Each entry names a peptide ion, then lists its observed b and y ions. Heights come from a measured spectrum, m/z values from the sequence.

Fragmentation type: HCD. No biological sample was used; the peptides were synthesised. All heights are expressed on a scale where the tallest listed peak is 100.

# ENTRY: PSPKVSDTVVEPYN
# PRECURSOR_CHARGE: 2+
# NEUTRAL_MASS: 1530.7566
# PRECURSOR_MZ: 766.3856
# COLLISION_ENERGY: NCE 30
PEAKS
133.06	12 <y1>
185.09	4 <b2>
296.12	23 <y2>
393.18	100 <y3>
410.24	4 <b4>
456.25	7 <b9++>
505.78	6 <b10++>
509.31	6 <b5>
522.22	10 <y4>
570.30	7 <b11++>
596.34	2 <b6>
618.83	6 <b12++>
621.29	2 <y5>
674.34	2 <y12++>
711.37	4 <b7>
812.41	6 <b8>
911.48	18 <b9>
1010.55	16 <b10>
1139.59	56 <b11>
END

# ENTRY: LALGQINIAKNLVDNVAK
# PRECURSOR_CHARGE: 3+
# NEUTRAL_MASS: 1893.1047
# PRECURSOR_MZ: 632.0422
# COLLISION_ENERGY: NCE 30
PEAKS
147.11	14 <y1>
185.13	100 <b2>
218.15	23 <y2>
298.21	8 <b3>
317.22	19 <y3>
355.23	3 <b4>
483.29	11 <b5>
500.79	12 <y9++>
536.31	15 <y10++>
592.85	12 <y11++>
596.38	4 <b6>
649.88	19 <y12++>
706.42	24 <y13++>
710.42	18 <b7>
758.44	50 <y7>
770.45	8 <y14++>
798.96	80 <y15++>
823.50	6 <b8>
855.50	78 <y16++>
891.02	32 <y17++>
1000.58	30 <y9>
1071.62	52 <y10>
1184.70	15 <y11>
1298.74	26 <y12>
1411.83	7 <y13>
END

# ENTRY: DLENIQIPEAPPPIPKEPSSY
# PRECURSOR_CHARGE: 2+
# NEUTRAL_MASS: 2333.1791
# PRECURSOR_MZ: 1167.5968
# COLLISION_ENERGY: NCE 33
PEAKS
182.08	3 <y1>
229.12	35 <b2>
269.11	4 <y2>
356.15	3 <y3>
358.16	36 <b3>
453.20	38 <y4>
472.20	91 <b4>
557.79	3 <y10++>
582.24	9 <y5>
585.29	98 <b5>
606.32	9 <y11++>
710.34	2 <y6>
713.35	46 <b6>
754.89	8 <y14++>
807.39	100 <y7>
811.43	4 <y15++>
826.43	41 <b7>
1017.53	9 <y9>
1114.58	31 <y10>
1123.56	5 <b10>
1211.63	90 <y11>
1282.67	11 <y12>
1508.76	34 <y14>
END

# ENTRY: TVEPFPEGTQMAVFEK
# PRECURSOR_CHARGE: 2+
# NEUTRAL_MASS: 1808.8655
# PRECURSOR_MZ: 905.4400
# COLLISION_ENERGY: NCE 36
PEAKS
147.11	28 <y1>
201.12	92 <b2>
276.16	17 <y2>
330.17	22 <b3>
423.22	50 <y3>
427.22	6 <b4>
522.29	34 <y4>
570.27	5 <y10++>
574.29	3 <b5>
593.33	29 <y5>
618.80	63 <y11++>
692.33	11 <y12++>
724.37	26 <y6>
852.43	15 <y7>
953.48	11 <y8>
1010.50	57 <y9>
1139.54	27 <y10>
1236.59	100 <y11>
1383.66	11 <y12>
1480.71	13 <y13>
END

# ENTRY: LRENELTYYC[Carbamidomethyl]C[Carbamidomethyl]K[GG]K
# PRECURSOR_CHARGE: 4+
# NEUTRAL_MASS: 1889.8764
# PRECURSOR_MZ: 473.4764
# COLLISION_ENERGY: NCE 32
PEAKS
147.11	6 <y1>
257.14	2 <b4++>
270.19	4 <b2>
321.66	8 <b5++>
355.16	2 <y4++>
389.25	10 <y2>
399.24	4 <b3>
428.73	4 <b7++>
436.69	9 <y5++>
513.28	30 <b4>
518.22	6 <y6++>
549.28	17 <y3>
568.75	3 <y7++>
625.29	6 <y8++>
642.32	100 <b5>
709.31	30 <y4>
755.40	11 <b6>
856.45	3 <b7>
872.38	37 <y5>
1035.44	4 <y6>
END

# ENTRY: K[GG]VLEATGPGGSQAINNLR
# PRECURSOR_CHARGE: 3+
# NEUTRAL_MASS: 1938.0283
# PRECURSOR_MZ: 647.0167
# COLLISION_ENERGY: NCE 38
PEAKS
175.12	25 <y1>
288.20	9 <y2>
342.21	10 <b2>
402.25	10 <y3>
455.30	14 <b3>
516.29	66 <y4>
563.80	15 <y11++>
584.34	13 <b4>
629.37	80 <y5>
655.38	11 <b5>
700.41	100 <y6>
756.43	9 <b6>
769.40	2 <b15++>
813.45	25 <b7>
828.47	39 <y7>
915.50	28 <y8>
967.52	3 <b9>
972.52	29 <y9>
1029.54	52 <y10>
1126.60	10 <y11>
1183.62	7 <y12>
END

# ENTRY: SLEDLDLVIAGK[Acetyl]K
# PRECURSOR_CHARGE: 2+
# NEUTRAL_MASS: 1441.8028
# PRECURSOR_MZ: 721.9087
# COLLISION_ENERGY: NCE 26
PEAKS
147.11	10 <y1>
201.12	70 <b2>
317.22	7 <y2>
330.17	19 <b3>
374.24	40 <y3>
445.19	35 <b4>
445.28	67 <y4>
558.28	14 <b5>
558.36	81 <y5>
621.85	7 <y11++>
657.43	65 <y6>
673.30	19 <b6>
678.39	2 <y12++>
770.51	45 <y7>
786.39	14 <b7>
885.54	100 <y8>
998.62	33 <y9>
1069.58	2 <b10>
1113.65	62 <y10>
1242.69	61 <y11>
1296.70	1 <b12>
END

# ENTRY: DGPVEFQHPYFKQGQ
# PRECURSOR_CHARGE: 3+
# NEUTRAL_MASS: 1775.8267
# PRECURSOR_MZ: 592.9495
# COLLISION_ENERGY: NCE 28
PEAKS
147.08	24 <y1>
173.06	5 <b2>
204.10	4 <y2>
270.11	15 <b3>
332.16	3 <y3>
369.18	4 <b4>
434.22	26 <y7++>
460.25	4 <y4>
498.22	3 <b5>
502.75	13 <y8++>
566.78	4 <y9++>
607.32	6 <y5>
640.31	40 <y10++>
704.84	100 <y11++>
754.37	48 <y12++>
770.38	4 <y6>
802.90	14 <y13++>
867.44	34 <y7>
1004.49	4 <y8>
END

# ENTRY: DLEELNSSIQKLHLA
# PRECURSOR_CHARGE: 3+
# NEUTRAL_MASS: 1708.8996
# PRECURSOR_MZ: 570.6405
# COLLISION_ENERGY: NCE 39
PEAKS
203.14	28 <y2>
229.12	100 <b2>
340.20	63 <y3>
358.16	20 <b3>
411.76	5 <y7++>
453.28	22 <y4>
455.28	8 <y8++>
487.20	7 <b4>
498.80	18 <y9++>
555.82	23 <y10++>
581.38	31 <y5>
612.36	15 <y11++>
676.88	6 <y12++>
709.44	24 <y6>
741.40	8 <y13++>
822.52	18 <y7>
909.55	20 <y8>
996.58	20 <y9>
1110.63	14 <y10>
1223.71	3 <y11>
END

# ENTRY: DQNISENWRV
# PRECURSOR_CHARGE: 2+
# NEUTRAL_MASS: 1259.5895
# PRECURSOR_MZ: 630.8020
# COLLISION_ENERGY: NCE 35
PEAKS
118.09	2 <y1>
244.09	77 <b2>
274.19	10 <y2>
358.14	39 <b3>
460.27	8 <y3>
471.22	4 <b4>
574.31	19 <y4>
703.35	16 <y5>
790.38	100 <y6>
903.47	21 <y7>
1017.51	35 <y8>
END

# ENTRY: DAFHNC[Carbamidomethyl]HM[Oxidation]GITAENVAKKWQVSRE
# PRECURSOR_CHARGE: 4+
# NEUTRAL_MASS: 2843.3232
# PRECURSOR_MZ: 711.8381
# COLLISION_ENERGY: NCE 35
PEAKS
148.06	38 <y1>
187.07	23 <b2>
304.16	6 <y2>
391.19	15 <y3>
441.67	36 <b7++>
466.75	21 <y7++>
471.20	16 <b4>
490.26	24 <y4>
515.19	22 <b8++>
530.80	13 <y8++>
543.70	42 <b9++>
566.32	8 <y9++>
585.24	11 <b5>
600.24	8 <b10++>
615.85	6 <y10++>
618.32	40 <y5>
650.76	7 <b11++>
672.87	15 <y11++>
686.28	8 <b12++>
700.69	7 <y18+++>
737.39	13 <y12++>
745.27	13 <b6>
750.80	15 <b13++>
772.91	19 <y13++>
792.05	5 <y20+++>
804.40	100 <y6>
807.82	22 <b14++>
823.44	52 <y14++>
837.74	7 <y21+++>
879.98	9 <y15++>
882.33	11 <b7>
908.49	26 <y16++>
932.49	48 <y7>
1060.59	17 <y8>
1131.63	20 <y9>
END

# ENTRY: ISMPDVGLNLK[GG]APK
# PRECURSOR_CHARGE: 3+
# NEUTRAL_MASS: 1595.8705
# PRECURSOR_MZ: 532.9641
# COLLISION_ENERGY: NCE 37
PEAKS
147.11	23 <y1>
201.12	48 <b2>
244.17	100 <y2>
315.20	67 <y3>
332.16	2 <b3>
429.22	2 <b4>
527.32	4 <y9++>
544.24	12 <b5>
557.34	72 <y4>
633.36	48 <y11++>
670.42	43 <y5>
698.88	3 <y12++>
700.33	5 <b7>
784.47	69 <y6>
897.55	22 <y7>
954.57	72 <y8>
1053.64	29 <y9>
1168.67	23 <y10>
1265.72	14 <y11>
END

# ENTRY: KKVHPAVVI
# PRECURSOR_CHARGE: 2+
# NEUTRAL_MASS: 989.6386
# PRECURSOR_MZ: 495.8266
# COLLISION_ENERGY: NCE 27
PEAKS
132.10	12 <y1>
231.17	32 <y2>
257.20	2 <b2>
330.24	2 <y3>
331.21	18 <b6++>
356.27	3 <b3>
380.75	86 <b7++>
430.28	100 <b8++>
493.32	29 <b4>
498.33	16 <y5>
635.39	3 <y6>
661.41	10 <b6>
734.46	3 <y7>
760.48	44 <b7>
859.55	20 <b8>
862.55	5 <y8>
END

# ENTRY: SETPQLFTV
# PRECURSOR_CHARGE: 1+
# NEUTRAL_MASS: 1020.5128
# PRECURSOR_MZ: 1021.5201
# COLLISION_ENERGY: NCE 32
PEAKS
217.08	26 <b2>
219.13	20 <y2>
318.13	36 <b3>
366.20	5 <y3>
415.18	4 <b4>
479.29	6 <y4>
543.24	39 <b5>
607.34	4 <y5>
656.33	61 <b6>
704.40	100 <y6>
803.39	24 <b7>
805.45	9 <y7>
904.44	7 <b8>
END